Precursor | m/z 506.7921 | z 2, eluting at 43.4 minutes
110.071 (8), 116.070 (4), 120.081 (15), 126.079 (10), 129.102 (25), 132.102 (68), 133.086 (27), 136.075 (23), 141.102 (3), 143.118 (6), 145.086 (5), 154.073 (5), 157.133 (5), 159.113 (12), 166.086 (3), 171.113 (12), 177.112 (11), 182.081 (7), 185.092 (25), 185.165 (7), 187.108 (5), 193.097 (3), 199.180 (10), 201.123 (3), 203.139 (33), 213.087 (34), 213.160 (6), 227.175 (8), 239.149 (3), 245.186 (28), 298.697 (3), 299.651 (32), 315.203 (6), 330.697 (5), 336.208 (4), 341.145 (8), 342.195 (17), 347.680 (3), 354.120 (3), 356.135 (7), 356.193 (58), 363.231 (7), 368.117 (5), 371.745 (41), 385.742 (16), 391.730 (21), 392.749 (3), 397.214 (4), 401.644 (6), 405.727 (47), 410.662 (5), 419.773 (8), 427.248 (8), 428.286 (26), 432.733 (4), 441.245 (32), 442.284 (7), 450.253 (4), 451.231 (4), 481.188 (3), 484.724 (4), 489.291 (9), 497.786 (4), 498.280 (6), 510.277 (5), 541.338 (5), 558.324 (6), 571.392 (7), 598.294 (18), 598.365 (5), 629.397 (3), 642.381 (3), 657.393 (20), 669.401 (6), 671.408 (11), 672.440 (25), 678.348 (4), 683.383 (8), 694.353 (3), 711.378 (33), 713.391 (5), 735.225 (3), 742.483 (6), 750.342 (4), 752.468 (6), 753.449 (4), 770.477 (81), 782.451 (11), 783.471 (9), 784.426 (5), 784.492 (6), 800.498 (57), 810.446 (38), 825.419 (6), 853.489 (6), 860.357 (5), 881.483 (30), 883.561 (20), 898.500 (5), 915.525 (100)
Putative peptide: PDQTRIVAL (99%)
Molecular formula: C44H77N13O14
Theoretical neutral mass: 1011.5713 Da
Mass error: -1.6 ppm
Bond coverage: 8 of 8
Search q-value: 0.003
Protein match: rRNA 2'-O-methyltransferase fibrillarin (FBL, P22087)
Neutral mass: 1011.570 Da
Order not shown by the fragments: none
Peak assignments:
915.525 → y8
132.102 → y1
356.193 → b6^2
800.498 → y7
405.727 → b7^2
810.446 → b7
213.087 → b2
203.139 → y2
711.378 → b6
299.651 → b5^2
441.245 → b8^2
881.483 → b8
672.440 → y6
185.092 → a2
598.294 → b5
171.113 → VA internal
782.451 → a7
783.471 → y7-17
341.145 → b3
683.383 → a6
185.165 → IV-28 internal
571.392 → y5
213.160 → IV internal
498.280 → prec-17^2
853.489 → a8
143.118 → VA-28 internal
898.500 → y8-17
432.733 → b8-17^2
397.214 → b7-17^2
497.786 → prec-18^2
347.680 → b6-17^2
694.353 → b6-17

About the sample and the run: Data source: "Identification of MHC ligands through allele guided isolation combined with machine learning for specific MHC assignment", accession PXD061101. Species of origin: Homo sapiens. Recorded for this sample: strain: LP-1; material: cell line MHC class I immunopeptides; extract: sequential acetonitrile elution (mix). A protease was not used on the sample before the peptides were measured. Data were collected with HCD fragmentation on Q Exactive.